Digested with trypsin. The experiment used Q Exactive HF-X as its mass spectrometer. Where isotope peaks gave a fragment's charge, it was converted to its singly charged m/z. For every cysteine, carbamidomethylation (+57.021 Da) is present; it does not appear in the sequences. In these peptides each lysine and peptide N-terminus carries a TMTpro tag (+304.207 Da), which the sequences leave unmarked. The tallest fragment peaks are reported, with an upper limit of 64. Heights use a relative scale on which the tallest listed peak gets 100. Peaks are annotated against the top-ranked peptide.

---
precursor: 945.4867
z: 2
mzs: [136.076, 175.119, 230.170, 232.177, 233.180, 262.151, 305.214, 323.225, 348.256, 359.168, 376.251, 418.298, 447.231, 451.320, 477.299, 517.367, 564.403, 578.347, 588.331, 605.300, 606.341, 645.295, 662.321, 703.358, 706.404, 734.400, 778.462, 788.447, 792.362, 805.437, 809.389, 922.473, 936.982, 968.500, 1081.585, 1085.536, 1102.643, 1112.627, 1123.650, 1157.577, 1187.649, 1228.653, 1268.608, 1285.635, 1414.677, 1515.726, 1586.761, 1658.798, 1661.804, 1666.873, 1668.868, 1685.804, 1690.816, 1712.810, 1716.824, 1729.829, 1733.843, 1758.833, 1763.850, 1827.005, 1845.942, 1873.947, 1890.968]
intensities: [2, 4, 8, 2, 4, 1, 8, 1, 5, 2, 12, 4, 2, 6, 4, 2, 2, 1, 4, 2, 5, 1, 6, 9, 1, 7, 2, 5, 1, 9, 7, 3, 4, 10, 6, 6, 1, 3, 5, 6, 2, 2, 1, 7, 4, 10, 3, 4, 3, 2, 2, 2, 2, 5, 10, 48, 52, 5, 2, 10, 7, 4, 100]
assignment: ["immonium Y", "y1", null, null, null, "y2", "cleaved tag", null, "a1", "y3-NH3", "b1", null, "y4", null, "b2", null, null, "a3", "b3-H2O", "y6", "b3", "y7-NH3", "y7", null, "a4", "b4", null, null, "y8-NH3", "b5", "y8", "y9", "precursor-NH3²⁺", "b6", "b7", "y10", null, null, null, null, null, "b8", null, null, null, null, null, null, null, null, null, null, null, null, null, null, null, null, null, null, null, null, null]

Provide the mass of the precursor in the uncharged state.
Take the m/z, subtract 1.00728, multiply what remains by 2, and you get 1888.959 Da.

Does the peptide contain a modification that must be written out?
Negative.

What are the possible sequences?
ATEQAYLFGGTANSR [99%]

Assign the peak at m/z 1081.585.
The m/z 1081.585 peak is b7, meaning the first 7 residues (ATEQAYL), charge 1+.